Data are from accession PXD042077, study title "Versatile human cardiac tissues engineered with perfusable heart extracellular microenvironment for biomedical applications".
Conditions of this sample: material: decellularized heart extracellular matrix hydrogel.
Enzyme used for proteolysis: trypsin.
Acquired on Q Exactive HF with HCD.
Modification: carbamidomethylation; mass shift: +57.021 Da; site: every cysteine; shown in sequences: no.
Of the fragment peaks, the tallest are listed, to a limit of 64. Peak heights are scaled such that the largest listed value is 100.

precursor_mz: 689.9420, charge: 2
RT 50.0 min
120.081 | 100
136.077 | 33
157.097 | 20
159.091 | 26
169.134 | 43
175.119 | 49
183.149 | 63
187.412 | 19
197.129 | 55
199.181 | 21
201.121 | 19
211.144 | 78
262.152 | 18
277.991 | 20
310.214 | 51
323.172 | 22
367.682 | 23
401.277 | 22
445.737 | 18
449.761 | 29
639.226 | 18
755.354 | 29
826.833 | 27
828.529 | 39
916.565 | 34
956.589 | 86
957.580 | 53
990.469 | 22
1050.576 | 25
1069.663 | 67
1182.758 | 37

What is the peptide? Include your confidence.
VPLLGALQVLLSR
Estimated probability: 99%
Competing matches: nothing close

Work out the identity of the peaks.
a_2 169.134
y_1 175.119
b_2 197.129
y_2 262.152
b_3 310.214
y_7 828.529
y_9 956.589
y_10 1069.663
y_11 1182.758